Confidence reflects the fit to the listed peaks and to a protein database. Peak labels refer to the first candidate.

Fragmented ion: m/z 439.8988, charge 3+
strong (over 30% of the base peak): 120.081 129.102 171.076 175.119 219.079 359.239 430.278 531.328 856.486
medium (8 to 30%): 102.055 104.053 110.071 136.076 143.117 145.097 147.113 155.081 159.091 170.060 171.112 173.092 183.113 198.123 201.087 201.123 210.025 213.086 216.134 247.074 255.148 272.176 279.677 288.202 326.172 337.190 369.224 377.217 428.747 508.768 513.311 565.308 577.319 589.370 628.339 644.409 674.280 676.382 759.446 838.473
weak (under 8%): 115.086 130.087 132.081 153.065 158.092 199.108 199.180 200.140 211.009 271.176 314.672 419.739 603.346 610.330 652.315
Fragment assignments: 175.12 (y_1 +R), 288.20 (y_2 +L), 359.24 (y_3 +A), 430.28 (y_4 +A), 531.33 (y_5 +T), 644.41 (y_6 +L), 856.49 (y_8 +PD), 428.75 (y_8^2), 247.07 (b_2 +DM), 674.28 (b_6), 158.09 (y_1-17), 271.18 (y_2-17), 513.31 (y_5-18), 838.47 (y_8-18), 419.74 (y_8-18^2), 219.08 (a_2), 326.17 (int PDL), 104.05 (immonium M)
Sequence: DMSKPDLTAALR [very strong]
Molecular formula: C55H96N16O19S; Theoretical neutral mass: 1316.6758 Da; Matched intensity: 39%; Protein match: Desmin (DES, P17661); Neutral mass: 1316.675 Da

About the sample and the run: The sample was taken from Homo sapiens. Sample details: material: lung tissue; clinical group: adjacent non-malignant lung tissue; method: nanoLC-MS/MS, Q Exactive Plus, data-dependent, label-free. Fragmented using HCD.